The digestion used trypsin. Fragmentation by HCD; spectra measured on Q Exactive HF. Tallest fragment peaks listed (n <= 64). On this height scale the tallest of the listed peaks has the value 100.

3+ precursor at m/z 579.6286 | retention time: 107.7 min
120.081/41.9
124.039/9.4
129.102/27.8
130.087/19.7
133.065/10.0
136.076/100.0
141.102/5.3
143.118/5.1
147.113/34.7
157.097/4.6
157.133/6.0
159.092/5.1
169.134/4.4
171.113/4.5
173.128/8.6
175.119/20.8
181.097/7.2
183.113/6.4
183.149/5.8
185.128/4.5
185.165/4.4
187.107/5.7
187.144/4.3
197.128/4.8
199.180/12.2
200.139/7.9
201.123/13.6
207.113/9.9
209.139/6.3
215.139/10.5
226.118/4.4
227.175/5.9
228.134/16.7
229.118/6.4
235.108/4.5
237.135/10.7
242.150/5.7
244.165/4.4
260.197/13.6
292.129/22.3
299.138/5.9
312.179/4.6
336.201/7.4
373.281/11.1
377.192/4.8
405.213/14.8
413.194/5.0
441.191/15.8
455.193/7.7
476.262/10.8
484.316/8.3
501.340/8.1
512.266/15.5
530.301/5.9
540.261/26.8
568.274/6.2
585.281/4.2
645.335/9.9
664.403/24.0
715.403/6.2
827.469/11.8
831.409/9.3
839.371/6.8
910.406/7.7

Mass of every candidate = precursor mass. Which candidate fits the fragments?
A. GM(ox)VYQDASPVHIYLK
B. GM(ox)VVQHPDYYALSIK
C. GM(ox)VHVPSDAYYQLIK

(C)

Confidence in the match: secure, 99%
Interpreted peaks: 129.102: y1-H2O | 130.087: y1-NH3 | 136.076: Imm-Y | 147.113: y1 | 169.134: internal VP-CO | 187.144: y3^2+ | 197.128: internal VP | 199.180: internal LI-CO | 207.113: internal AY-CO | 209.139: internal VH-CO | 227.175: internal LI | 235.108: internal AY | 237.135: internal VH | 242.150: internal QL | 260.197: y2 | 292.129: internal YQ | 336.201: internal VHV | 373.281: y3 | 377.192: b4-CH4SO | 405.213: internal YQL | 413.194: a4 | 441.191: b4 | 455.193: internal YYQ | 476.262: b5-CH4SO | 484.316: y4-NH3 | 501.340: y4 | 512.266: a5 | 540.261: b5 | 568.274: internal YYQL | 664.403: y5 | 827.469: y6 | 839.371: b8 | 910.406: b9